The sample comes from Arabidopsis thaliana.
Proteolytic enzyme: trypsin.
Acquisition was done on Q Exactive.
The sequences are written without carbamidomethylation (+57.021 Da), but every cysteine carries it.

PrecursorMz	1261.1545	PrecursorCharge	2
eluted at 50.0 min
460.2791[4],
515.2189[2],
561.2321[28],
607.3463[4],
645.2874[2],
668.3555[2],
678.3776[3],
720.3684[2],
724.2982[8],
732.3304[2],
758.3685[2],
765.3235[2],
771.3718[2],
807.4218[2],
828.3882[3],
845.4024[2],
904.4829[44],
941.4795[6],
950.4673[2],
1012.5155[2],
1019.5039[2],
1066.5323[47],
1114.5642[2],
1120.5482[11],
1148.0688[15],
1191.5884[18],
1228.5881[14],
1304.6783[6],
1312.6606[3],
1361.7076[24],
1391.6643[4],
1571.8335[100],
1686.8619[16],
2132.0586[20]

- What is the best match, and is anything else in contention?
  LLYPGGSFDPLGLATDPEAFAELK (0.99)

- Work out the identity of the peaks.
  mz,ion
460.2791,y4
561.2321,int PGGSFD
607.3463,y5
645.2874,int PEAFAE
678.3776,y6
807.4218,y7
904.4829,y8
950.4673,b9
1019.5039,y9
1066.5323,y21²⁺
1120.5482,y10
1148.0688,y22²⁺
1191.5884,y11
1304.6783,y12
1361.7076,y13
1571.8335,y15
1686.8619,y16
2132.0586,y21

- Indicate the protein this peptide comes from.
  Chlorophyll a-b binding protein 2, chloroplastic (LHCB1.1, P0CJ48), residues 189 to 212; it is shared, with other genes numbering 8.

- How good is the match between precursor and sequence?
  A theoretical m/z of 1261.1467 puts the error at +6.2 ppm.

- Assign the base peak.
  m/z 1571.8335 is identified as y15, representing the last 15 residues (PLGLATDPEAFAELK), charge 1+.